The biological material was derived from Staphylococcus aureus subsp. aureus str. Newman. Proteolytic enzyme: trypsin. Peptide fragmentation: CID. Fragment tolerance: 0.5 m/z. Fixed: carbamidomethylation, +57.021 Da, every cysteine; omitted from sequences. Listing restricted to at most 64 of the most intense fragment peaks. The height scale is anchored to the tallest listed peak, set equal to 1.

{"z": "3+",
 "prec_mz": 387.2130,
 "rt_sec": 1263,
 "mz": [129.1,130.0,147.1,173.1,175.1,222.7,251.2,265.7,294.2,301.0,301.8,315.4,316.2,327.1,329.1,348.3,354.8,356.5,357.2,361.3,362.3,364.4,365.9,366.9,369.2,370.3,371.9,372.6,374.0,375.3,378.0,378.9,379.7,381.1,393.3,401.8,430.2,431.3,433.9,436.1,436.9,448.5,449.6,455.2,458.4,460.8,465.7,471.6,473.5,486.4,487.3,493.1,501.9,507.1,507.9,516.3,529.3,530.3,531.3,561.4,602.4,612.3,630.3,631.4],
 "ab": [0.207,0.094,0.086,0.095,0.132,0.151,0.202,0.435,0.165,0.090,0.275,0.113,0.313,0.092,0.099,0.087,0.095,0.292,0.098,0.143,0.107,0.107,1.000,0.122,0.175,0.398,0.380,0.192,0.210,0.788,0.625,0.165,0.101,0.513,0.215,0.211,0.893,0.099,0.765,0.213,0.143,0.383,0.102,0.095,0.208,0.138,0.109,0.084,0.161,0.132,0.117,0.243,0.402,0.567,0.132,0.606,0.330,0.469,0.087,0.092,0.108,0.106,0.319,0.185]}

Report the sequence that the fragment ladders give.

The precursor appears at m/z 387.2130 with charge 3+; its neutral mass is 1158.617 Da.

With water plus a proton (19.018) as the starting point, the y ladder from the C-terminus reads:
y1 147.1: +128.1 = K/Q
y2 294.2: +147.1 = F
y3 393.3: +99.1 = V
y4 530.3: +137.0 = H
MH+ - last y ion: 629.3 = a stretch of undetermined residues

b ions read from the N-terminal end; the starting point is a proton (1.007):
b 430.2: +429.2 = a stretch of undetermined residues
b 529.3: +99.1 = V
b 630.3: +101.0 = T

Sequence with mass gaps: (429.2 Da)VTHVF(K/Q).

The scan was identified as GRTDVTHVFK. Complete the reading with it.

429.2 = GRTD (calculated 429.197)
Total: 1158.615 Da calculated, 1158.617 Da from the precursor.

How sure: very strong, 99%
Ion assignments:
ion	m/z
y1-H2O	129.1
y1	147.1
y2	294.2
y6^2+	365.9
precursor-H2O^3+	381.1
y3	393.3
b4	430.2
b4 M+1	431.3
b8^2+	433.9
b5	529.3
y4	530.3
y4 M+1	531.3
b6	630.3